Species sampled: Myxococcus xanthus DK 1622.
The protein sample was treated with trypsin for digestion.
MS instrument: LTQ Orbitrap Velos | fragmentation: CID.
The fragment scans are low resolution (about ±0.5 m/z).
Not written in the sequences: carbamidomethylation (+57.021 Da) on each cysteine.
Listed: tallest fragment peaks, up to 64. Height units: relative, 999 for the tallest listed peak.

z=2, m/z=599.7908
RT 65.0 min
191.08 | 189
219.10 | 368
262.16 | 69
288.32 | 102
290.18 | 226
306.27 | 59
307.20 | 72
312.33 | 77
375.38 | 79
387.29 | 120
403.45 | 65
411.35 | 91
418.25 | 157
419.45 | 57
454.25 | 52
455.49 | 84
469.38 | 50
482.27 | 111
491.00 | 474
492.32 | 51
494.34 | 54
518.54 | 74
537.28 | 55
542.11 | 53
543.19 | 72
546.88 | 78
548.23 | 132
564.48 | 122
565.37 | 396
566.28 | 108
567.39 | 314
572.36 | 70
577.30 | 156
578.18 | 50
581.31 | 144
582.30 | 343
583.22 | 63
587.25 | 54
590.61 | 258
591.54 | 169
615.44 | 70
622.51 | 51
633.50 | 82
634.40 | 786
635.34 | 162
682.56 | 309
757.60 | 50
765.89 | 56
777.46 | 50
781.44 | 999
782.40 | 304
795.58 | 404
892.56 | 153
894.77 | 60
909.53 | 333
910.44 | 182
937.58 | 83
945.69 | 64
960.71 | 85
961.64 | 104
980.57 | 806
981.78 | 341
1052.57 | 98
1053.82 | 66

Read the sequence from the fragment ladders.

Taking the precursor at m/z 599.7908 with its charge of 2+, we get a neutral mass of 1197.567 Da.

Stepping through the y ions from the C-terminus, beginning from water plus a proton (19.018):
y(n) 375.38: +356.36 = residues left unassigned
y(n) 577.30: +201.92 = maybe A + M, or D + S, or T + T; order not shown
y(n) 634.40: +57.10 = G
y(n) 781.44: +147.04 = F
y(n) 909.53: +128.09 = K/Q
y(n) 980.57: +71.04 = A
Last y ion to whole peptide (MH+): 218.00 = maybe A + F, or A + M(+15.99), or M + S; order not shown

For the b series, read from the N-terminus and start from a proton (1.007):
b2 219.10: +218.09 = maybe A + F, or A + M(+15.99), or M + S; order not shown
b3 290.18: +71.08 = A
b4 418.25: +128.07 = K/Q
b5 565.37: +147.12 = F
b6 622.51: +57.14 = G
b(n) 937.58: +315.07 = maybe E + W; order not shown
b(n) 1052.57: +114.99 = D
Taking water and the last b ion from MH+ leaves 127.99 = K/Q

Given the precursor mass, the b ion at 937.58 and the y ion at 375.38 break bonds that are 113.38 apart: L/I

These singly charged ions give only part of the sequence: [218.09]A(K/Q)FG[201.92]LD(K/Q). L is written for L/I.

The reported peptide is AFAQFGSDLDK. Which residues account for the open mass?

AF weighs 218.106, for the gap of 218.09.
SD weighs 202.059, for the gap of 201.92.
The peptide's calculated mass is 1197.567 Da.

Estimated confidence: 0.99
Annotated peaks: 375.38 = y3, 577.30 = y5, 634.40 = y6, 781.44 = y7, 909.53 = y8, 455.49 = y8(2+), 980.57 = y9, 491.00 = y9(2+), 564.48 = y10(2+), 219.10 = b2, 290.18 = b3, 418.25 = b4, 565.37 = b5, 622.51 = b6, 937.58 = b9, 1052.57 = b10, 892.56 = y8-17, 548.23 = b5-17, 191.08 = a2, 419.45 = b4 M+1, 566.28 = b5 M+1, 578.18 = y5 M+1, 635.34 = y6 M+1, 782.40 = y7 M+1, 910.44 = y8 M+1